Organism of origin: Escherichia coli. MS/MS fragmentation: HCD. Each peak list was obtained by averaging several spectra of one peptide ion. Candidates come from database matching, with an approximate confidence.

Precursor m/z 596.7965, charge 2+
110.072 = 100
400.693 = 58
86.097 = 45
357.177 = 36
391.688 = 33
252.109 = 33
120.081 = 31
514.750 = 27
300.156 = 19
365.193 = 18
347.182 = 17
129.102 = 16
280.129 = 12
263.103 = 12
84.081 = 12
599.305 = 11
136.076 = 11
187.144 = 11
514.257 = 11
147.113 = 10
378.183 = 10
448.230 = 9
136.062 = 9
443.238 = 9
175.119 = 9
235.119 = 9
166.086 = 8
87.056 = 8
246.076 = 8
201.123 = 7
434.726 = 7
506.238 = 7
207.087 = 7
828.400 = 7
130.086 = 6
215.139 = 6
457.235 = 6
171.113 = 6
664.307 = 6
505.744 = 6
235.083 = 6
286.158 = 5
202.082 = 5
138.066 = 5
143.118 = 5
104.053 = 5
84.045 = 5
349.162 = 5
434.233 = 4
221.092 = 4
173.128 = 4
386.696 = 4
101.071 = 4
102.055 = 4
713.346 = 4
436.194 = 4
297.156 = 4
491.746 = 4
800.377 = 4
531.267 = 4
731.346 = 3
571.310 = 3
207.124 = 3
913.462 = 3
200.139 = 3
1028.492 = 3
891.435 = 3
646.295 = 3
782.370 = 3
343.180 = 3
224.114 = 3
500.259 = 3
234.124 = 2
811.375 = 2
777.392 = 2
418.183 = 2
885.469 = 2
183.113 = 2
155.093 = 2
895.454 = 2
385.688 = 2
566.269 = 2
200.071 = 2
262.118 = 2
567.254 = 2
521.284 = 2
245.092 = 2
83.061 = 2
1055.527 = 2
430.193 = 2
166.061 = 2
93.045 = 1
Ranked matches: {"HNLPHNSLNF": "high, 99%"}
PTMs: none
Monoisotopic mass: 1191.5785 Da
Explained intensity: 68%
Protein: Fructose-bisphosphate aldolase class 2 (fbaA, P0AB71)
Location: 253-262
Protein's organism: Escherichia coli
Residues whose order the peaks leave open: none
Peak labels: imm. L/I = 86.097, imm. N = 87.056, imm. H = 110.072, imm. F = 120.081, y1+ = 166.086, internal SL-CO = 173.128, internal SL-H2O = 183.113, internal SL = 201.123, internal NS = 202.082, internal PH-CO = 207.124, a2+ = 224.114, b2-NH3+ = 235.083, internal PH = 235.119, b2+ = 252.109, y2-H2O+ = 262.118, y2-NH3+ = 263.103, y2+ = 280.129, b5++ = 300.156, b3-H2O+ = 347.182, internal PHN = 349.162, b6++ = 357.177, b3+ = 365.193, b7-H2O++ = 391.688, b7++ = 400.693, internal PHNS = 436.194, b8-H2O++ = 448.230, b8++ = 457.235, b9-NH3++ = 505.744, b9-NH3++ isotope = 506.238, b9++ = 514.257, a5+ = 571.310, b5+ = 599.305, b6+ = 713.346, y6+ = 731.346, b7-H2O+ = 782.370, b7+ = 800.377, y7-NH3+ = 811.375, y7+ = 828.400, a8+ = 885.469, b8-H2O+ = 895.454, b8+ = 913.462, y9+ = 1055.527